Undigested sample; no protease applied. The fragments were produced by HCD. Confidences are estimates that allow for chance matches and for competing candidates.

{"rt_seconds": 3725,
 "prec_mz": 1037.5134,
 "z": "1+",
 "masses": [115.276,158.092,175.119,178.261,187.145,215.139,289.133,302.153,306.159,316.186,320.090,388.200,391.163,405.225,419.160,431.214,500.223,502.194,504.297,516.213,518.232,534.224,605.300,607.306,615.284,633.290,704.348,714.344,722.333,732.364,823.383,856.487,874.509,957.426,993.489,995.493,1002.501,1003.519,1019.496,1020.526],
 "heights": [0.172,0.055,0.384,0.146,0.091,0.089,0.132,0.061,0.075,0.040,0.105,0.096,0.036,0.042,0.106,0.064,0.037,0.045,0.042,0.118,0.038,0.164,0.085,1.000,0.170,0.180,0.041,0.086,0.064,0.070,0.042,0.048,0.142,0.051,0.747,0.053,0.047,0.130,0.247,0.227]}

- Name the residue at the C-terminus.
  Arginine (R)

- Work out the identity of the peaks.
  {"y1": 175.12, "y2": 306.16, "y3": 405.23, "y4": 504.30, "y5": 607.31, "y6": 722.33, "y7": 823.38, "b2": 215.14, "b3": 316.19, "b4": 431.21, "b5": 534.22, "b6": 633.29, "b7": 732.36, "b5-H2O": 516.21, "b6-H2O": 615.28, "b7-H2O": 714.34, "a2": 187.15, "a6": 605.30, "prec-H2O": 1019.50, "CVV internal": 302.15, "TDC internal": 320.09, "TDCV internal": 419.16}

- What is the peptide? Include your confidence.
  {"TLTDCVVMR": "almost certain, 99%"}

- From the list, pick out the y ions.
  y1, y2, y3, y4, y5, y6 and y7.